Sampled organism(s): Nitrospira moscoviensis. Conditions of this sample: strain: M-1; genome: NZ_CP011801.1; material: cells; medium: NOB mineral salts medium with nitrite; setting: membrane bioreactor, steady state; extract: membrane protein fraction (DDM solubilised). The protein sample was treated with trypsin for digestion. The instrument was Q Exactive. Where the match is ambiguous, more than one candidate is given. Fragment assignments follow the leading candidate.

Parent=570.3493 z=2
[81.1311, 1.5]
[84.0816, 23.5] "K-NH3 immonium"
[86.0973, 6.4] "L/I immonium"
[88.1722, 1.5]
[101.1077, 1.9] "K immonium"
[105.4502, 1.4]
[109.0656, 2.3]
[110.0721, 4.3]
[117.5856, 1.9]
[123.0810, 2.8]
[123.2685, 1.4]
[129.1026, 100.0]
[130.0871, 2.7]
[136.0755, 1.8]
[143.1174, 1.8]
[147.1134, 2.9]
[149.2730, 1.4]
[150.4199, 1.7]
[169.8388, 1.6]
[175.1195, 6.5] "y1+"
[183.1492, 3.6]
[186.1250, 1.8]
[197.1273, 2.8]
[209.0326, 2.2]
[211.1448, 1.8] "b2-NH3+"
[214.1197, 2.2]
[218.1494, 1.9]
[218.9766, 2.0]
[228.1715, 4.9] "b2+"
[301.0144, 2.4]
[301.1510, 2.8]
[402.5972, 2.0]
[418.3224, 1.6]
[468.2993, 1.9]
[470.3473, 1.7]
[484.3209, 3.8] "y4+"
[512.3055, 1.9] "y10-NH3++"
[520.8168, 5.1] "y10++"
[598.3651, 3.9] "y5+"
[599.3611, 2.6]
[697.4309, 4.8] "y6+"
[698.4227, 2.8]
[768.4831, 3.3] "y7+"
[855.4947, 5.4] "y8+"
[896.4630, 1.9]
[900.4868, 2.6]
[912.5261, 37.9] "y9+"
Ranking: {"VKGSAVNPVLR": "99%"}
Calculated monoisotopic mass: 1138.6822 Da
Precursor error: +1.6 ppm
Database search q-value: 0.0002
Source protein: Isocitrate dehydrogenase [NADP] (idh, A0A0K2G8E9)
Protein positions: 130-140
Species: Nitrospira moscoviensis